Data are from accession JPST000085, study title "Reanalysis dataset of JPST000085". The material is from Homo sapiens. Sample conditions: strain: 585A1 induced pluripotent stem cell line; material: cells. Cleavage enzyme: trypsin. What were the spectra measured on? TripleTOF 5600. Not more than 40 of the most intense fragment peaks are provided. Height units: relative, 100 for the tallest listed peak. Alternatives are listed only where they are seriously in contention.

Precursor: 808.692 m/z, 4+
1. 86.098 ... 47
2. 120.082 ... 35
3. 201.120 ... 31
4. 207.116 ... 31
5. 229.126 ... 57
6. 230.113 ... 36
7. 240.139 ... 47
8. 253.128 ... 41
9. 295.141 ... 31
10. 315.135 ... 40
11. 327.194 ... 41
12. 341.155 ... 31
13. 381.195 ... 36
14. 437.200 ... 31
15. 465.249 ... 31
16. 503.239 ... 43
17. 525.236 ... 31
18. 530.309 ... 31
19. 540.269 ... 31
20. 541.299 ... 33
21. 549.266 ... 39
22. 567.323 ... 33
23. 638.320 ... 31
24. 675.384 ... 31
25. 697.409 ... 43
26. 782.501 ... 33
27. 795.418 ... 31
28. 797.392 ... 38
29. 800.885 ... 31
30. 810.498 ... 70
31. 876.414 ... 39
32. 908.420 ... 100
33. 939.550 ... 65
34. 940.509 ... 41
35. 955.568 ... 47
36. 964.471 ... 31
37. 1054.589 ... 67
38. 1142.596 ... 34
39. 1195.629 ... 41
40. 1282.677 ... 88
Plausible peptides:
* RLLEQGLETQNPTQVGTALQVFYNLGTLK (0.60)
Ion assignments:
1054.59 → y9
697.41 → b6
810.50 → b7
1282.68 → b11
201.12 → y4-NH3++
675.38 → y12-NH3++
230.11 → int. GTA
86.10 → imm(L/I)
120.08 → imm(F)